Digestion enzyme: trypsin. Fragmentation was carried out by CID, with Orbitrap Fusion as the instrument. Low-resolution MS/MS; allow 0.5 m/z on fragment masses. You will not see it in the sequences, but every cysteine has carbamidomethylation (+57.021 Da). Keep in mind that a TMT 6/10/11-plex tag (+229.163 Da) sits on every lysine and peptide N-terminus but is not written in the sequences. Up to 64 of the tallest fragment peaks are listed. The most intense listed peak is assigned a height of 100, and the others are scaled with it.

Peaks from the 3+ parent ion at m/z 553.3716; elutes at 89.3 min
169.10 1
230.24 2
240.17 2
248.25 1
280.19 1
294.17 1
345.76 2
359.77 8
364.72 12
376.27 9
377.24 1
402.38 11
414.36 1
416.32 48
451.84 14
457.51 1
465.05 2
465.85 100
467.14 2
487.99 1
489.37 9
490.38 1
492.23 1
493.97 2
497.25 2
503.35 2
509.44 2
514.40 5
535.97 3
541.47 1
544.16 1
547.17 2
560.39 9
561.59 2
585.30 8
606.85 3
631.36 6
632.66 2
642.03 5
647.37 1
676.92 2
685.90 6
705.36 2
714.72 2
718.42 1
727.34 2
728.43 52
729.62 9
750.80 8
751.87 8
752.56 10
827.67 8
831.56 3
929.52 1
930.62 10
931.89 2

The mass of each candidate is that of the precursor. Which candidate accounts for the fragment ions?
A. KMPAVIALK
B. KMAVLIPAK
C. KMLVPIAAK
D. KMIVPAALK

D, sequence KMIVPAALK. b and y ions with a match: 9 for A, 8 for B, 17 for C and 19 for D.

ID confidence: 99%
Peaks accounted for: y(1) at 376.27; y(2) at 489.37; y(3) at 560.39; y(4) at 631.36; y(5) at 728.43; y(5)++ at 364.72; y(6) at 827.67; b(2)++ at 359.77; b(3) at 831.56; b(3)++ at 416.32; b(4) at 930.62; b(4)++ at 465.85; b(5)++ at 514.40; b(7)++ at 585.30; b(8)++ at 642.03; y(1) isotope at 377.24; y(2) isotope at 490.38; y(5) isotope at 729.62